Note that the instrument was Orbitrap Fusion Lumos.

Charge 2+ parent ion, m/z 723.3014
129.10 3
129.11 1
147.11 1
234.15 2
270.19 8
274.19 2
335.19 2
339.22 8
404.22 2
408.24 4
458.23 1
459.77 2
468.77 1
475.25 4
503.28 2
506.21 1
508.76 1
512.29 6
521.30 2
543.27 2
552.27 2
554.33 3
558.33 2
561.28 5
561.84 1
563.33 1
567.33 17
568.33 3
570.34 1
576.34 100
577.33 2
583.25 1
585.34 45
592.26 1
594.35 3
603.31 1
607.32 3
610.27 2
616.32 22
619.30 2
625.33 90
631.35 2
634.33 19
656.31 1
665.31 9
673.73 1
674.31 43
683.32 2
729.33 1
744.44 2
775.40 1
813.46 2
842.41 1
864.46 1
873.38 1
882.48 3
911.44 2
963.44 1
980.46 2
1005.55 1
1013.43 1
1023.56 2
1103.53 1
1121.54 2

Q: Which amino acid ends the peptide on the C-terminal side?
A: K = lysine.

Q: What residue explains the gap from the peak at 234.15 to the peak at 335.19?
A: Between the peaks lies a gap of 101.04, matching threonine (T), for which the residue mass is 101.05.

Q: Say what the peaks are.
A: 147.11 y1, 234.15 y2, 335.19 y3, 729.33 y6, 842.41 y7, 270.19 b2, 873.38 b6, 129.10 y1-H2O, 404.22 y4-H3PO4, 475.25 y5-H3PO4, 631.35 y6-H3PO4, 744.44 y7-H3PO4, 911.44 y8-H3PO4, 339.22 b3-H3PO4, 506.21 b4-H3PO4, 619.30 b5-H3PO4, 775.40 b6-H3PO4, 1013.43 b8-H3PO4, 129.11 a1, 674.31 precursor-H3PO4^2+

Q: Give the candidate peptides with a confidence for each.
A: RLS[Phospho]S[Phospho]LRAS[Phospho]TSK (prob. 95%)

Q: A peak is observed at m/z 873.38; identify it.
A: m/z 873.38 corresponds to b6, i.e. the first 6 residues (RLSSLR), charge 1+.